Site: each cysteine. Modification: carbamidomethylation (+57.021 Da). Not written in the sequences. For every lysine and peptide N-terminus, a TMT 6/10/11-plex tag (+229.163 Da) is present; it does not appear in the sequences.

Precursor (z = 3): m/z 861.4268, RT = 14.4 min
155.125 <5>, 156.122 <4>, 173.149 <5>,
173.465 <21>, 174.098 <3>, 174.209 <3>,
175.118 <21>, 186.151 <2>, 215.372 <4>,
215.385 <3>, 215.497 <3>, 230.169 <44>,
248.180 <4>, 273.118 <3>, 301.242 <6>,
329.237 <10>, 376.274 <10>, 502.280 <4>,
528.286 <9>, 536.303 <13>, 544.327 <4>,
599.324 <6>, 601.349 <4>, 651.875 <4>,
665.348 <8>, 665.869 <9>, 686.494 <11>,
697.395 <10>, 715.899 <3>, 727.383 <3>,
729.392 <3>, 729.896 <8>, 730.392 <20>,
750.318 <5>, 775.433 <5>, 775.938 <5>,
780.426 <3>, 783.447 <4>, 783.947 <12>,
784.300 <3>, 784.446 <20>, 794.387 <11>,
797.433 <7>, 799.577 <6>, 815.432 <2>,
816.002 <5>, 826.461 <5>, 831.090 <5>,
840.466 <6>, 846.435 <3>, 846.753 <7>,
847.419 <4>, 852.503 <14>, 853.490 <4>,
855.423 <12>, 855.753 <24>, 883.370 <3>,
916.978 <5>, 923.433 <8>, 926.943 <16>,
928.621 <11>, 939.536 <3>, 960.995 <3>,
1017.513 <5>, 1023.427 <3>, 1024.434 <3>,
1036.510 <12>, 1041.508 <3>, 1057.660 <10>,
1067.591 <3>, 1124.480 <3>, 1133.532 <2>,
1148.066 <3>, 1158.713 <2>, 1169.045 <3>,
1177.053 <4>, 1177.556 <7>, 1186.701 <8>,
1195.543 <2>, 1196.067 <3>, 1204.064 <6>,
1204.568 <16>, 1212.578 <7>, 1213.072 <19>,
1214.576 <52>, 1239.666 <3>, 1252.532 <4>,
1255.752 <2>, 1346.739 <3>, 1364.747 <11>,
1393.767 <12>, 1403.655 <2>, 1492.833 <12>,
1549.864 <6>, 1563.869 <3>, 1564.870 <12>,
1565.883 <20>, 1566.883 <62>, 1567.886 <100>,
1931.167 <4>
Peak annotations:
mz,ion
175.12,y1
230.17,whole tag
273.12,y2-NH3
502.28,b3
544.33,b6 2+
601.35,b7 2+
665.87,b8 2+
729.90,b9 2+
730.39,b5
750.32,y6
780.43,b10 2+
855.42,prec-H2O 3+
855.75,prec-NH3 3+
916.98,b12 2+
926.94,y13 2+
1017.51,b14 2+
1023.43,y8
1024.43,y8 isotope
1124.48,y9
1133.53,y17 2+
1196.07,b17-NH3 2+
1204.57,b17 2+
1252.53,y10
Plausible peptides: {"SGQLDKNEQTCLSNCVDR": "near certain, 99%"}
PTMs: only the fixed ones
Formula: C98[13C]8H178N30[15N]2O38S2
Monoisotopic mass: 2581.2630 Da
Intensity explained: 24%
Bond coverage: 11 of 17
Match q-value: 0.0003
From protein: Mitochondrial import inner membrane translocase subunit (CTHT_0023640, G0S506)
Organism: Chaetomium thermophilum
Likely co-fragmented peptide: VKLEEECK/2 at m/z 861.51, with y1 376.27, y2 536.30, y3 665.35, b2 686.49, y4 794.39, b3 799.58, y5 923.43, b4 928.62, y6 1036.51, b5 1057.66, b6 1186.70, b7 1346.74, y7 1393.77

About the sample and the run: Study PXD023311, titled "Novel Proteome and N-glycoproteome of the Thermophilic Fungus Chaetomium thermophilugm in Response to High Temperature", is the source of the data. Source species: Thermochaetoides thermophila. Protease for the digest: trypsin. Which instrument and fragmentation? Q Exactive Plus and HCD.